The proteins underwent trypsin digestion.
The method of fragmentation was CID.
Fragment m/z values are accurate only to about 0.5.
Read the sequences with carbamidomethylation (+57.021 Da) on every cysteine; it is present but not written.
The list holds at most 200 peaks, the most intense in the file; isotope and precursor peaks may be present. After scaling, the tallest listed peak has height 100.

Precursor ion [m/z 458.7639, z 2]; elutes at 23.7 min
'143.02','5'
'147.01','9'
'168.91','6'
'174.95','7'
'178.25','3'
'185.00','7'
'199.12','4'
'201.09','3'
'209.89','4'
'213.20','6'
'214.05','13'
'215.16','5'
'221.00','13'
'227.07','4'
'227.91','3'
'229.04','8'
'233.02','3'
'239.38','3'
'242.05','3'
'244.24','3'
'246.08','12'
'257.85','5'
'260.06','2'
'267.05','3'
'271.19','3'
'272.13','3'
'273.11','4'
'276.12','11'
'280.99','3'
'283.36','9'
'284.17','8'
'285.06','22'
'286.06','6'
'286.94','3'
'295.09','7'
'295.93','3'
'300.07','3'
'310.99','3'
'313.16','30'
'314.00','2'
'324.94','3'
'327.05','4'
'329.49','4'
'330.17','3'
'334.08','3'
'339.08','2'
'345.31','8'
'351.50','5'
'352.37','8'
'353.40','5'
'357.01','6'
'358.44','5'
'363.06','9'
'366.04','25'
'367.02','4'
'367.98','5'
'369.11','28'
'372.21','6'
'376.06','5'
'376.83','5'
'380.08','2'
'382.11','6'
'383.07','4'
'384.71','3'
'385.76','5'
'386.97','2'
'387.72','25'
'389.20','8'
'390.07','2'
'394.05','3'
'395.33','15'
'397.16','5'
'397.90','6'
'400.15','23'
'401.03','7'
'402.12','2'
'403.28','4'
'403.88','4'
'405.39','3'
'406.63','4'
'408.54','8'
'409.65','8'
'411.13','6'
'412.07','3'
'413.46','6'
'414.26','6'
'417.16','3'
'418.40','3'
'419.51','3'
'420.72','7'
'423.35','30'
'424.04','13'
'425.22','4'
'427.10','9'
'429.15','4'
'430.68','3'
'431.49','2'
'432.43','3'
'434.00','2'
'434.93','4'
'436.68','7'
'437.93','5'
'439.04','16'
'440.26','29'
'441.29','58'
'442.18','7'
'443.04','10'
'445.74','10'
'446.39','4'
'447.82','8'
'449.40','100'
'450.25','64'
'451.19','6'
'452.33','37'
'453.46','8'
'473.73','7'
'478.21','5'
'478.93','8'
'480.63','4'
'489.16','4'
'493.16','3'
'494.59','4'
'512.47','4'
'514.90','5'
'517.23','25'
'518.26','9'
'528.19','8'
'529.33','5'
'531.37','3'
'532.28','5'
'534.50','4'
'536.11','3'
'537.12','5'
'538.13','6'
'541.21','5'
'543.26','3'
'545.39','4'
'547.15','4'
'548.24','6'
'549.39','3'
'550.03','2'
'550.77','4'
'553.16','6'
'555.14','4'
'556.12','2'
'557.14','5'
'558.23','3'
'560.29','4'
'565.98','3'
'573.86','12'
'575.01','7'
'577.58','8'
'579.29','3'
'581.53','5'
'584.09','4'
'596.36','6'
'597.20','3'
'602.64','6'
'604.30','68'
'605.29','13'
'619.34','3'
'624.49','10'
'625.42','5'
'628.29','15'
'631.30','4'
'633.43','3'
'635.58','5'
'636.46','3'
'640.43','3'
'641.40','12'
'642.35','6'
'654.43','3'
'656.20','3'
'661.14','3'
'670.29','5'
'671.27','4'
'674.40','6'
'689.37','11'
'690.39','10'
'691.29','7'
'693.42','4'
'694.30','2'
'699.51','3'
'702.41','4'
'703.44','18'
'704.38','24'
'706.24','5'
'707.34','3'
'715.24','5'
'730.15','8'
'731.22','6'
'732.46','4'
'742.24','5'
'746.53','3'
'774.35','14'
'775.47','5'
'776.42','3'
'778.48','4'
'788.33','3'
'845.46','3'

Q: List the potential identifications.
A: AAAVSGALTR (confidence 0.99)

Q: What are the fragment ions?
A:
- 143.02: b2
- 214.05: b3
- 276.12: y2
- 285.06: a4
- 295.09: b4-H2O
- 313.16: b4
- 352.37: y7^2
- 387.72: y8^2
- 389.20: y3
- 390.07: y3 isotope
- 400.15: b5
- 401.03: b5 isotope
- 423.35: y9^2
- 449.40: precursor-H2O^2
- 517.23: y5
- 518.26: y5 isotope
- 528.19: b7
- 604.30: y6
- 605.29: y6 isotope
- 641.40: b8
- 642.35: b8 isotope
- 703.44: y7
- 774.35: y8
- 775.47: y8 isotope
- 845.46: y9

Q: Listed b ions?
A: b2, b3, b4, b5, b7 and b8.

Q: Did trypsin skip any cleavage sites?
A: Count: 0.

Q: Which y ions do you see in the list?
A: y2, y3, y5, y6, y7, y8 and y9.